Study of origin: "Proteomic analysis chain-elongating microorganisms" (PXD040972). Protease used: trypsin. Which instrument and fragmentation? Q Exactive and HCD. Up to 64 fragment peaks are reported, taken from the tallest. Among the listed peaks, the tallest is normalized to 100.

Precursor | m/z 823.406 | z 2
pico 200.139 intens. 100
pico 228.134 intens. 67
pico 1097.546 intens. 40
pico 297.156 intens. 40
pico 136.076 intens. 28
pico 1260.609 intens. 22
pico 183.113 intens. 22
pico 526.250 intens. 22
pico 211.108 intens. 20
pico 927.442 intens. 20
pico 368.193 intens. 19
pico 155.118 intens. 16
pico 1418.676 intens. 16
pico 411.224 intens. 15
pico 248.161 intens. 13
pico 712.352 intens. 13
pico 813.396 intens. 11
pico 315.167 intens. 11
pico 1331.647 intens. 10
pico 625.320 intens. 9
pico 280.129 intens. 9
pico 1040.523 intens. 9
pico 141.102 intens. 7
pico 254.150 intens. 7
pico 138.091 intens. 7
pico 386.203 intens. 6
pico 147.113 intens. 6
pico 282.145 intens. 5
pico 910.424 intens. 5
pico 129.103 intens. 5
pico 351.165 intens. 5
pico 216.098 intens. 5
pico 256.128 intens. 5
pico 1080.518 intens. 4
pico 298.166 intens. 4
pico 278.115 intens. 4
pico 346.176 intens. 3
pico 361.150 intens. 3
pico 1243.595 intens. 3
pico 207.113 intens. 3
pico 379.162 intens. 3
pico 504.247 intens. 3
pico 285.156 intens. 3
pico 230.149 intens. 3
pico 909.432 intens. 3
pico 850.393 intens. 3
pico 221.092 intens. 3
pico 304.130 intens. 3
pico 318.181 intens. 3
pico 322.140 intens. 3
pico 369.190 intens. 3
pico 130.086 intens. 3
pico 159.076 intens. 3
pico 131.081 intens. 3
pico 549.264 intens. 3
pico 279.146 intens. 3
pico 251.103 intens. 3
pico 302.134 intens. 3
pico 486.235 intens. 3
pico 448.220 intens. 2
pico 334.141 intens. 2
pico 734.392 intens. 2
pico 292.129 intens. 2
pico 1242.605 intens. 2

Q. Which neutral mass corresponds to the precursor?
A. With 1.00728 as the proton mass, (m/z − 1.00728) × 2 = 1644.797 Da.

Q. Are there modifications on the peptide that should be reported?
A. None to report.

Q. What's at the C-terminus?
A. K = lysine.

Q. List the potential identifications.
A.
- NLSAYGLNTSVDYTK (near certain, 99%)

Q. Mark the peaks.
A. 200.139 is a2, 228.134 is b2, 1097.546 is y10, 297.156 is b3-H2O, 136.076 is Imm-Y, 1260.609 is y11, 526.250 is y4, 211.108 is b2-NH3, 927.442 is y8, 368.193 is b4-H2O, 1418.676 is y13, 411.224 is y3, 248.161 is y2, 712.352 is y6, 813.396 is y7, 315.167 is b3, 1331.647 is y12, 625.320 is y5, 1040.523 is y9, 386.203 is b4, 147.113 is y1, 129.103 is y1-H2O, 216.098 is int. NT, 1080.518 is y10-NH3, 1243.595 is y11-NH3, 379.162 is int. SAYG, 285.156 is int. GLN, 230.149 is y2-H2O, 909.432 is y8-H2O, 221.092 is int. YG, 304.130 is int. SAY-H2O, 322.140 is int. SAY, 130.086 is y1-NH3, 159.076 is int. SA, 131.081 is int. SA-CO, 549.264 is b5, 302.134 is int. SVD, 448.220 is int. YGLN, 292.129 is int. AYG, 1242.605 is y11-H2O